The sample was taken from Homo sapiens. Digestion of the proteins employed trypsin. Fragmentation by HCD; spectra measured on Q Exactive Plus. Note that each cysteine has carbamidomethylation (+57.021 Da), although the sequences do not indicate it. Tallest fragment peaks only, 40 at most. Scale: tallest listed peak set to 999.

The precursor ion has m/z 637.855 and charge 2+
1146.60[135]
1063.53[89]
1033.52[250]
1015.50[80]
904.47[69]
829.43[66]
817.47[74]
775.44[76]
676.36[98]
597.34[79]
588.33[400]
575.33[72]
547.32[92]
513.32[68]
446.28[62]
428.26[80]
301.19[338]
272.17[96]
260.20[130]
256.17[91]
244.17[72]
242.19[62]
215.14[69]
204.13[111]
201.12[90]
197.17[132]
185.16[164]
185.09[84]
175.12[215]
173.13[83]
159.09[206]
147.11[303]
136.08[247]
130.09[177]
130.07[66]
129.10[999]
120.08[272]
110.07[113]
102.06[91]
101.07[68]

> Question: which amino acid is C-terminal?
K, that is, lysine.

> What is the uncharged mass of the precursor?
1273.695 Da, which is the difference m/z − 1.00728 multiplied by 2.

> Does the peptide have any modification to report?
No modification to report.

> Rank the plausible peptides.
KIEEVETWLK [very strong]

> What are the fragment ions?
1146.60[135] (y9)
1063.53[89] (?)
1033.52[250] (y8)
1015.50[80] (b8)
904.47[69] (y7)
829.43[66] (b7)
817.47[74] (?)
775.44[76] (y6)
676.36[98] (y5)
597.34[79] (?)
588.33[400] (?)
575.33[72] (?)
547.32[92] (y4)
513.32[68] (?)
446.28[62] (y3)
428.26[80] (?)
301.19[338] (?)
272.17[96] (?)
260.20[130] (y2)
256.17[91] (?)
244.17[72] (?)
242.19[62] (b2)
215.14[69] (?)
204.13[111] (?)
201.12[90] (?)
197.17[132] (?)
185.16[164] (?)
185.09[84] (?)
175.12[215] (?)
173.13[83] (?)
159.09[206] (immonium W)
147.11[303] (y1)
136.08[247] (?)
130.09[177] (y1-17)
130.07[66] (?)
129.10[999] (y1-18)
120.08[272] (?)
110.07[113] (?)
102.06[91] (immonium E)
101.07[68] (?)

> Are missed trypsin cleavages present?
missed=1; after K1.